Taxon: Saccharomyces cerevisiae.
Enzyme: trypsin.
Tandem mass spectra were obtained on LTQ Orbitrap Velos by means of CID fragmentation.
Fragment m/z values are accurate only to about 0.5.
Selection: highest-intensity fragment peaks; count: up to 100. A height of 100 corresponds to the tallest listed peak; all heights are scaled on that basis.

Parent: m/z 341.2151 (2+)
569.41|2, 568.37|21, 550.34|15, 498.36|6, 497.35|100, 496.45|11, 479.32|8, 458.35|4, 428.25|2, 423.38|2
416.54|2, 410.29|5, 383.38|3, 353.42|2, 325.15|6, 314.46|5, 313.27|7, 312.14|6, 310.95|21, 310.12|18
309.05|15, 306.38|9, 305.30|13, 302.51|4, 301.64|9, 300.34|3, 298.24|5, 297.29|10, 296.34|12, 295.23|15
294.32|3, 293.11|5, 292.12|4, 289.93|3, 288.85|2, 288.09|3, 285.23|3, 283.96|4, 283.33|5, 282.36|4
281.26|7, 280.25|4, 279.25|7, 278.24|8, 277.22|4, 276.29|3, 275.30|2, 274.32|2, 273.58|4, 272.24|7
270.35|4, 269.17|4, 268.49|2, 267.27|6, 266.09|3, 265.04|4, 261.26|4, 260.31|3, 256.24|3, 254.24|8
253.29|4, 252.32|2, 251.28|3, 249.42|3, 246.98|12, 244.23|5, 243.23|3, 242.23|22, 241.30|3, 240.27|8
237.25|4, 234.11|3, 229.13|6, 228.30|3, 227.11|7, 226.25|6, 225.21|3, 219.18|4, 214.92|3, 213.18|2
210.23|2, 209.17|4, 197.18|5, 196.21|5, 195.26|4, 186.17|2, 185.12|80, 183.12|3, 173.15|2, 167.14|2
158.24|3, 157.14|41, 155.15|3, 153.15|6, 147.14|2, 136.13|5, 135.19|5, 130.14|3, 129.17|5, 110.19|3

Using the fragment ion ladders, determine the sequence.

The precursor is at m/z 341.2151, its charge is 2+, and its neutral mass is 680.416 Da.

y-ion ladder, read starting at the C-terminus, from H2O plus a proton (19.018):
y? 153.15: +134.13 = residues left unassigned
y? 497.35: +344.20 = residues left unassigned
y? 568.37: +71.02 = A
Remainder from the last y ion to MH+: 113.05 = L/I

b ions read from the N-terminal end; the starting point is a proton (1.007):
b2 185.12: +184.11 = possibly A + L/I, or P + S
b3 272.24: +87.12 = S
b? 428.25: +156.01 = possibly R, or G + V
Gap from the last b ion to MH+ - H2O: 235.16 = residues left unassigned

Joining the ladders at b 428.25 and y 153.15: 101.03 = T

From these steps alone: LAS<gap 156.01>T<gap 134.13>. Mass does not tell L from I, so L stands for either.

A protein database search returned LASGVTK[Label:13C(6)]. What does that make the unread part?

- GV: calculated 156.090, observed 156.01
- K[Label:13C(6)]: calculated 134.115, observed 134.13
The peptide's calculated mass is 680.416 Da.

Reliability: 99%
Peaks accounted for:
153.15,y1
157.14,a2
167.14,b2-H2O
185.12,b2
244.23,a3
254.24,y2 or b3-H2O
272.24,b3
428.25,b5
497.35,y5
498.36,y5+i
550.34,y6-H2O
568.37,y6
569.41,y6+i